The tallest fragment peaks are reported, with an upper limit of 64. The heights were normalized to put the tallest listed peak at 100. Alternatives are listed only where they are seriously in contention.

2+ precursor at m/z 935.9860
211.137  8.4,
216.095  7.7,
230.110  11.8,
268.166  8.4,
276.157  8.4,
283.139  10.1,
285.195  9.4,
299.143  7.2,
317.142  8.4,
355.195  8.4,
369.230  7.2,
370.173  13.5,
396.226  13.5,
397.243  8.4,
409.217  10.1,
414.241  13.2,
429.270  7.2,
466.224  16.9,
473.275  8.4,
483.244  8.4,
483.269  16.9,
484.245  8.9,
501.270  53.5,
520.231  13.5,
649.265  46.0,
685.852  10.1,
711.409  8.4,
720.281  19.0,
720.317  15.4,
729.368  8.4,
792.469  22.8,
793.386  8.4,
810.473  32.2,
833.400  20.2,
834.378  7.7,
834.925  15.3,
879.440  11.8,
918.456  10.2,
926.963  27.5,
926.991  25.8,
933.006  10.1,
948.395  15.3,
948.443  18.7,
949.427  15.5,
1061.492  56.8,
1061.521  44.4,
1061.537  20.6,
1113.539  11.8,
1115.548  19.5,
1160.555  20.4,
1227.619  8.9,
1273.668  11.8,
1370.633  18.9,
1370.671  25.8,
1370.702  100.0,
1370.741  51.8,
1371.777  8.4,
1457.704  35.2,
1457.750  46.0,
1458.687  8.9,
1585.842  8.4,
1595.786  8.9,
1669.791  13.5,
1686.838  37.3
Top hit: LATQSPLVLDLAEEDEK
ID confidence: 0.99
Formula: C81H135N19O31
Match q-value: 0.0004
Annotation:
211.137  8.4 (unassigned),
216.095  7.7 (unassigned),
230.110  11.8 (unassigned),
268.166  8.4 (b3-H2O),
276.157  8.4 (y2),
283.139  10.1 (unassigned),
285.195  9.4 (unassigned),
299.143  7.2 (unassigned),
317.142  8.4 (unassigned),
355.195  8.4 (unassigned),
369.230  7.2 (unassigned),
370.173  13.5 (unassigned),
396.226  13.5 (b4-H2O),
397.243  8.4 (internal SPLV),
409.217  10.1 (unassigned),
414.241  13.2 (b4),
429.270  7.2 (unassigned),
466.224  16.9 (unassigned),
473.275  8.4 (a5),
483.244  8.4 (unassigned),
483.269  16.9 (unassigned),
484.245  8.9 (b5-NH3),
501.270  53.5 (b5),
520.231  13.5 (y4),
649.265  46.0 (y5),
685.852  10.1 (y12^2),
711.409  8.4 (b7),
720.281  19.0 (unassigned),
720.317  15.4 (y6),
729.368  8.4 (y13^2),
792.469  22.8 (b8-H2O),
793.386  8.4 (y14^2),
810.473  32.2 (b8),
833.400  20.2 (y7),
834.378  7.7 (unassigned),
834.925  15.3 (y15-H2O^2),
879.440  11.8 (y16^2),
918.456  10.2 (unassigned),
926.963  27.5 (unassigned),
926.991  25.8 (p-H2O^2),
933.006  10.1 (unassigned),
948.395  15.3 (unassigned),
948.443  18.7 (unassigned),
949.427  15.5 (unassigned),
1061.492  56.8 (y9),
1061.521  44.4 (unassigned),
1061.537  20.6 (unassigned),
1113.539  11.8 (unassigned),
1115.548  19.5 (unassigned),
1160.555  20.4 (y10),
1227.619  8.9 (unassigned),
1273.668  11.8 (y11),
1370.633  18.9 (unassigned),
1370.671  25.8 (unassigned),
1370.702  100.0 (y12),
1370.741  51.8 (unassigned),
1371.777  8.4 (unassigned),
1457.704  35.2 (unassigned),
1457.750  46.0 (y13),
1458.687  8.9 (unassigned),
1585.842  8.4 (unassigned),
1595.786  8.9 (b15),
1669.791  13.5 (y15-NH3),
1686.838  37.3 (y15)

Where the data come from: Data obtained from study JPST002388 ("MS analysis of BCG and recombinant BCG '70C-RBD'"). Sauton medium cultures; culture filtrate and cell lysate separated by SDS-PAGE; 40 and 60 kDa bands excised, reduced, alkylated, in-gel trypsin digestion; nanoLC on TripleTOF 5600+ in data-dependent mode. Conditions of this sample: organism: Mycobacterium bovis BCG; medium: Sauton medium; extract: SDS-PAGE gel band, in-gel trypsin digest. The protease here was trypsin. Data acquired on TripleTOF 5600.